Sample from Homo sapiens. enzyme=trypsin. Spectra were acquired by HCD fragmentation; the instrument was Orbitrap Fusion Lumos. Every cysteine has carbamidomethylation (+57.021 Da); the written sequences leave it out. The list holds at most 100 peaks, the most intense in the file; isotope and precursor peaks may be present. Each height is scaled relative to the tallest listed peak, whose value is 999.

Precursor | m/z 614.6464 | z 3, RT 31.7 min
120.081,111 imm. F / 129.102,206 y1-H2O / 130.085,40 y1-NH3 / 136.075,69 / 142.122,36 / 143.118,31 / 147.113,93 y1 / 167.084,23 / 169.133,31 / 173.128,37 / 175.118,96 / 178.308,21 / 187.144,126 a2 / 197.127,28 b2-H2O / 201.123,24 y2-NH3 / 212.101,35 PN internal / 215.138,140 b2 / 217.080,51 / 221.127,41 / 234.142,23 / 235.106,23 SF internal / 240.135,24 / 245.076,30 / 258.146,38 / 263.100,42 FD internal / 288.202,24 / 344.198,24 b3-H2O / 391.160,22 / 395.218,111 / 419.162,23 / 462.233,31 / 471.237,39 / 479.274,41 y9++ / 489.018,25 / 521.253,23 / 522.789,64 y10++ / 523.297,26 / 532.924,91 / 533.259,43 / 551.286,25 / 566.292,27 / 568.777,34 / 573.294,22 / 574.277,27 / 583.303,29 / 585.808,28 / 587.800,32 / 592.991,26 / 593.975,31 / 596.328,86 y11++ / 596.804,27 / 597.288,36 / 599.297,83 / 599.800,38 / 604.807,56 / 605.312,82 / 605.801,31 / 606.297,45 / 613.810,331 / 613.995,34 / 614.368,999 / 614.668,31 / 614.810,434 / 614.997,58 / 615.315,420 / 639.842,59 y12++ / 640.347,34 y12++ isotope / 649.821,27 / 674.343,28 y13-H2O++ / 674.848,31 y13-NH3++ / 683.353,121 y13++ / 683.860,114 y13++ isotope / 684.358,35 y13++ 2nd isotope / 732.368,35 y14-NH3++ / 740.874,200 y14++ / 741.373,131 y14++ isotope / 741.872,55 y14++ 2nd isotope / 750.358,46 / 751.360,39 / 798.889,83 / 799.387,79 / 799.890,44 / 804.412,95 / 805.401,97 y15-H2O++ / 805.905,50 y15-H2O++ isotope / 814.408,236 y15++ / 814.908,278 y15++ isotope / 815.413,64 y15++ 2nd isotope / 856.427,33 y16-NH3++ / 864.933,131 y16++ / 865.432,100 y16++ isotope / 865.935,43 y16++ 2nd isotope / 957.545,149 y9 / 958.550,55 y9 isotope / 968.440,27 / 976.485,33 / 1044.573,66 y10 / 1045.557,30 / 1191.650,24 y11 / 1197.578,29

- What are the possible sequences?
  - LTFDSSFSPNTGKKNAK	0.99